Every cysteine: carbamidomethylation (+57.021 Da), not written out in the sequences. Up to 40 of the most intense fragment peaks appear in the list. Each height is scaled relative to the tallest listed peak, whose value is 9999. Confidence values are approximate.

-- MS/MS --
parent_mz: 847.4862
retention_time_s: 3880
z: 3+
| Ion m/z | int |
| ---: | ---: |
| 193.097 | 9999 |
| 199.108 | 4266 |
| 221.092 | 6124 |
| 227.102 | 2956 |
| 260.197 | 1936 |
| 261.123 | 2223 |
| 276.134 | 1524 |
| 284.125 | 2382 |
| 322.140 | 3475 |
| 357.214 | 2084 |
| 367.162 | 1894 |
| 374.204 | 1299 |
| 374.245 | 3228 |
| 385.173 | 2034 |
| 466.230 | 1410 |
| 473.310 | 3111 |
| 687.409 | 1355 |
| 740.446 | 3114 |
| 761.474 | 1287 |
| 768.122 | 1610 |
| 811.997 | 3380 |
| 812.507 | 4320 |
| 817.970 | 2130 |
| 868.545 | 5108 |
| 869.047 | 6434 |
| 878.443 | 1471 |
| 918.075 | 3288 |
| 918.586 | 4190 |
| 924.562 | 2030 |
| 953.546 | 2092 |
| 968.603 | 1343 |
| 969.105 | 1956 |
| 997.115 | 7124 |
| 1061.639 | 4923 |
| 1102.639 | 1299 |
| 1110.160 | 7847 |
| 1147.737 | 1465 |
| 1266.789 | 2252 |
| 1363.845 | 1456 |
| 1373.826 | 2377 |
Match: GYTPEGTVLTVRPPLLPYIVNIK
Confidence: 99%
Chemical formula: C120H194N28O32 | Monoisotopic mass: 2539.4414 Da | Error: -1.8 ppm | Bonds covered: 13 of 22 | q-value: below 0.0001 | From protein: Nitric oxide-associated protein 1 (NOA1, Q8NC60) | Taxon: Homo sapiens | Stretches of unproven order: G1-Y2, V11-R12, P13-I19, I22-K23
Labelled peaks: 193.097: a2; 199.108: internal TP; 221.092: b2; 227.102: internal PE; 260.197: y2; 261.123: internal PY; 284.125: internal PEG; 322.140: b3; 357.214: y3-17; 374.245: y3; 385.173: internal TPEG; 473.310: y4; 740.446: y20^3+; 761.474: y13^2+; 811.997: y14^2+; 868.545: y15^2+; 869.047: y15^2+ 13C; 918.075: y16^2+; 968.603: y17^2+; 969.105: y17^2+ 13C; 997.115: y18^2+; 1061.639: y19^2+; 1110.160: y20^2+; 1266.789: y11

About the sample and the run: Sample from Homo sapiens. Paclitaxel-arrested 293T cells lysed, anti-FLAG immunoprecipitation, SDS-PAGE, in-gel tryptic digestion; nano-LC C18 120 min gradient, Q Exactive HF-X DDA, ion trap CID MS/MS; Sequest HT/Proteome Discoverer and SAINT scoring. The sample: strain: HEK293T; material: cells; treatment: paclitaxel (mitotic arrest); time: mitosis; medium: DMEM with 10% fetal bovine serum; extract: anti-FLAG immunoprecipitation, in-gel digest. Digestion protease: trypsin. Spectra were acquired by HCD fragmentation.